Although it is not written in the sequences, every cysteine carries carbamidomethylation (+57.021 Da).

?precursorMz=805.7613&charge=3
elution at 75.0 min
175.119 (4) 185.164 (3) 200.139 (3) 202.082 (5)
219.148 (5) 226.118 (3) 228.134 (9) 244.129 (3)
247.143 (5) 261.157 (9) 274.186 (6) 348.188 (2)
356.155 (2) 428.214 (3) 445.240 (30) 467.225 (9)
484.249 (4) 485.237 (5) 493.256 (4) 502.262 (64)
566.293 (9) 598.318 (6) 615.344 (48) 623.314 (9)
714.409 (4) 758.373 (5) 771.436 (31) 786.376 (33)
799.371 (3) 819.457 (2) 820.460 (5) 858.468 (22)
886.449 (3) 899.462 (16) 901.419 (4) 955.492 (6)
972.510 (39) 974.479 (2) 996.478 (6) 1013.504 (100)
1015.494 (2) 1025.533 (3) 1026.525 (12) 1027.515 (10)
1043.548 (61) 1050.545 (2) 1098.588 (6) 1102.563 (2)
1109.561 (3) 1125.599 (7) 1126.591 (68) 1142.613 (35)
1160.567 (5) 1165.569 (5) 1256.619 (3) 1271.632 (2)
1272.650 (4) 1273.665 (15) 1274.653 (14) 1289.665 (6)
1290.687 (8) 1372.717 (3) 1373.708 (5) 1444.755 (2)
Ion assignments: 261.157 y2+ | 348.188 y3+ | 445.240 y4+ | 502.262 y5+ | 615.344 y6+ | 714.409 y7+ | 771.436 y8+ | 858.468 y9+ | 972.510 y10+ | 1043.548 y11+ | 1142.613 y12+ | 467.225 b4+ | 566.293 b5+ | 623.314 b6+ | 786.376 b7+ | 899.462 b8+ | 1013.504 b9+ | 1126.591 b10+ | 1273.665 b11+ | 1372.717 b12+ | 244.129 y2-NH3+ | 428.214 y4-NH3+ | 484.249 y5-H2O+ | 485.237 y5-NH3+ | 598.318 y6-NH3+ | 955.492 y10-NH3+ | 1025.533 y11-H2O+ | 1026.525 y11-NH3+ | 1125.599 y12-NH3+ | 1272.650 y13-NH3+ | 996.478 b9-NH3+ | 1109.561 b10-NH3+ | 1256.619 b11-NH3+ | 1098.588 a10+ | 200.139 IN-CO internal | 202.082 NS internal | 219.148 FV-CO internal | 228.134 IN internal | 247.143 FV internal | 356.155 GPSN internal
Leading candidate: ITHDVGYINLFVANSGVLGPSNK (0.99)
Modified residues: none
Elemental formula: C109H171N29O33
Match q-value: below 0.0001
From protein: Uncharacterized protein (SMACR_09397, A0A8S8ZFY6)
Location: 91-113
Species: Sordaria macrospora
Order not shown by the fragments: I1-D4, N22-K23

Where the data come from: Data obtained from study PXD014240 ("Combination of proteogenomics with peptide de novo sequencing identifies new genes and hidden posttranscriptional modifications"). This sample is of Sordaria macrospora origin. Recorded for this sample: strain: R19027 (wild type); genotype: wild type; genome: PRJNA391581; material: mycelium; time: 7 days; medium: BMM liquid medium; method: trypsin digestion, pH 8. Protein cleavage by trypsin.